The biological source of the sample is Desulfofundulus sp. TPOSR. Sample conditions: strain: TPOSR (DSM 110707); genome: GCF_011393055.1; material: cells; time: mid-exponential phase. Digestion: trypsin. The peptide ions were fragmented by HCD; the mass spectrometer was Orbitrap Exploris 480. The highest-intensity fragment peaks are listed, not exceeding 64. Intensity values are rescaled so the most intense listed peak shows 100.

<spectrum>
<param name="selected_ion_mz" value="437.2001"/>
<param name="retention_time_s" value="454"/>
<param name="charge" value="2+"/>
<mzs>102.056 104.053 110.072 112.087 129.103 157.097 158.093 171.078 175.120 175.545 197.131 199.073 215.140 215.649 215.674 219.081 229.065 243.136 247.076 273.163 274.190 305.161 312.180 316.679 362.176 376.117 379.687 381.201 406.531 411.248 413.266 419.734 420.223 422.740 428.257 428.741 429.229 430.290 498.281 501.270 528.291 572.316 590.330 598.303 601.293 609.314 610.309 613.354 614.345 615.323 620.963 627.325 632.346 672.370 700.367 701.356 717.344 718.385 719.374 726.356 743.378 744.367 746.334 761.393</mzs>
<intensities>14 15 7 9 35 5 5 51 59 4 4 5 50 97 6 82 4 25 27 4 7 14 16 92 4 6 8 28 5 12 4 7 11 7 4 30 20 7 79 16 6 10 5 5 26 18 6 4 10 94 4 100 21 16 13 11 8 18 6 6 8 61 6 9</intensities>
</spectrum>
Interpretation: DMESVHR
Assignment confidence: confident
Theoretical neutral mass: 872.3811 Da
Explained intensity: 35%
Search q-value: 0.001
Precursor neutral mass: 872.386 Da
Residues whose order the peaks leave open: none
Explained peaks: Imm-E = 102.056, Imm-M = 104.053, Imm-H = 110.072, Imm-R-NH3 = 112.087, y1-NH3 = 158.093, y1 = 175.120, a2 = 219.081, b2-H2O = 229.065, b2 = 247.076, y5-H2O²⁺ = 305.161, y2 = 312.180, b3 = 376.117, y6²⁺ = 379.687, y3 = 411.248, y4 = 498.281, y5-H2O = 609.314, y5 = 627.325